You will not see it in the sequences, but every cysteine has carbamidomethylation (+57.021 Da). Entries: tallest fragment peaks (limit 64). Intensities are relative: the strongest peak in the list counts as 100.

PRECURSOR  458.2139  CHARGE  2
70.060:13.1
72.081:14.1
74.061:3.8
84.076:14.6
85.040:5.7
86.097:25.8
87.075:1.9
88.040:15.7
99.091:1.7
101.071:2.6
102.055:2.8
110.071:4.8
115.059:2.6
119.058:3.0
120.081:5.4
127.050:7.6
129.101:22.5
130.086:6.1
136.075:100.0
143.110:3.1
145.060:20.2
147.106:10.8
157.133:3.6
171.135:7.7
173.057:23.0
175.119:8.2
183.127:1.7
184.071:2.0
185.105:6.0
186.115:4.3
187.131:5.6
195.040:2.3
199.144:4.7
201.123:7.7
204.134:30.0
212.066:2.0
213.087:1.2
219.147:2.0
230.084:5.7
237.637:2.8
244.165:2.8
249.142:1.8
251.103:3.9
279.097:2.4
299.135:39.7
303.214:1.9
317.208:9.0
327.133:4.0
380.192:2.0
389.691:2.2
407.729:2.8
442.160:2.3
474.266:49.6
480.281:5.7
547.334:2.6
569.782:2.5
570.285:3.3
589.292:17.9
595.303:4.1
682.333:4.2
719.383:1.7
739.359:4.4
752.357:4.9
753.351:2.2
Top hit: YYDPTTR (fairly high, 90%)
Modifications: none | Calculated monoisotopic mass: 914.4134 Da | Mass error: -0.2 ppm | Explained intensity: 42% | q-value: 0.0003
Annotation: 74.061: immonium T, 88.040: immonium D, 136.075: immonium Y, 175.119: y1, 237.637: y4^2+, 299.135: a2, 327.133: b2, 442.160: b3, 474.266: y4, 589.292: y5, 752.357: y6

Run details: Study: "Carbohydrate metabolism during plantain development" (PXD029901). Material from Musa AAB Group was analysed. The sample: material: fruit pulp; extract: phenol extraction, ammonium acetate precipitation, tryptic digest. The digesting enzyme was trypsin. The data come from Q Exactive.